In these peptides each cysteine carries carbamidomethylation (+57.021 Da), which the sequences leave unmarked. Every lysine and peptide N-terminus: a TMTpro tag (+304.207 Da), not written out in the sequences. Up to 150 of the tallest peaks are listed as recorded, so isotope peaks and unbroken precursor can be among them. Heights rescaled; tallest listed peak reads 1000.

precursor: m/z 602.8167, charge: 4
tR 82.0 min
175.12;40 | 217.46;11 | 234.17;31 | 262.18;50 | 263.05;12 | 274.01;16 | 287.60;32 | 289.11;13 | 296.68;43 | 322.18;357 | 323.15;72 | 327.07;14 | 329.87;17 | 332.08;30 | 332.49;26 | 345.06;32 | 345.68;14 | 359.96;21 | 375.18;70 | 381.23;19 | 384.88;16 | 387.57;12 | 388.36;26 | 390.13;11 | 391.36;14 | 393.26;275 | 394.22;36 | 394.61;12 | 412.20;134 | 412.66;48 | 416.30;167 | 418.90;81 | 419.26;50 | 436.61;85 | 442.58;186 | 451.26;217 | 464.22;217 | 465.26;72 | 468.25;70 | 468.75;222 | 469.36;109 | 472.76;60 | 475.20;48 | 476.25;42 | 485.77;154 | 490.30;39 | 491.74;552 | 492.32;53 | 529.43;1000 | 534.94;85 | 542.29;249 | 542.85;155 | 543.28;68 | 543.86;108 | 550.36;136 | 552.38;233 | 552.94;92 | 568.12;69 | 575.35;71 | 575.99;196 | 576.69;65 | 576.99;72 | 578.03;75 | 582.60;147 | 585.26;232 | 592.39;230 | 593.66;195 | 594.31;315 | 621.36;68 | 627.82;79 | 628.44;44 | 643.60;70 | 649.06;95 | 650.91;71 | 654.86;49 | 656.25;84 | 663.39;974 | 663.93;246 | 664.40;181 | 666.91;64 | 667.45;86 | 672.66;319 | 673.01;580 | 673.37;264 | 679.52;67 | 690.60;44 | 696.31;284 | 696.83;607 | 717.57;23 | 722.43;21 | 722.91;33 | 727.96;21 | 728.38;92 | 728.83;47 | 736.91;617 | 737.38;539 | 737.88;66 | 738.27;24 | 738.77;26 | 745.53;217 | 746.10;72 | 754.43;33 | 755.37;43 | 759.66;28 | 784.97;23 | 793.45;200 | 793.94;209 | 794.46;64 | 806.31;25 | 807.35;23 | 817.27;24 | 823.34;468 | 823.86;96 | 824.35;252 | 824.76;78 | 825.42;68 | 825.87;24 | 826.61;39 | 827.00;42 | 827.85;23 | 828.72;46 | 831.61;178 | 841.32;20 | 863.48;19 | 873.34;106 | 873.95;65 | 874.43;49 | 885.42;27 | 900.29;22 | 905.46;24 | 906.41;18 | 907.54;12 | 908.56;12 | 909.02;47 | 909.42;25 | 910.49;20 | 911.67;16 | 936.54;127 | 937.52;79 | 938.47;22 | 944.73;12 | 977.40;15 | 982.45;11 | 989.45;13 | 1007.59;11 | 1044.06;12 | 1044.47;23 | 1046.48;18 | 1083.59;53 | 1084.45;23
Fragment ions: 175.12 [y1], 322.18 [y2], 375.18 [y3-18], 393.26 [y3], 394.22 [y3 13C], 412.20 [y7^2+], 464.22 [y4], 465.26 [y4 13C], 468.75 [y8^2+], 485.77 [b6^2+], 542.29 [y9^2+ or b7^2+], 575.35 [y5-17], 592.39 [y5], 627.82 [b9^2+], 736.91 [b11^2+], 755.37 [b4], 793.45 [b12^2+], 823.34 [y7], 873.34 [b13^2+], 909.02 [b14^2+], 936.54 [y8], 937.52 [y8 13C]
ID: HVVDTNLNGAFLCAQAAFR (prob. 99%)
Calculated mass: 2407.2391 Da | Mass error: -0.6 ppm | Intensity explained: 23% | Source protein: Putative oxidoreductase (KY5_2289, A0A291Q748) | Residues: 114-132 | Species: Streptomyces formicae | Measured neutral mass: 2407.238 Da | Order not shown by the fragments: H1-D4, T5-N6, L7-G9, A10-F11

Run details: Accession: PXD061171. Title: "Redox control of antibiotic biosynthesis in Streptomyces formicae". The sample originates from Streptomyces formicae. Protein cleavage by trypsin. MS/MS on Orbitrap Eclipse, fragmentation by CID. Fragment m/z values are accurate only to about 0.5.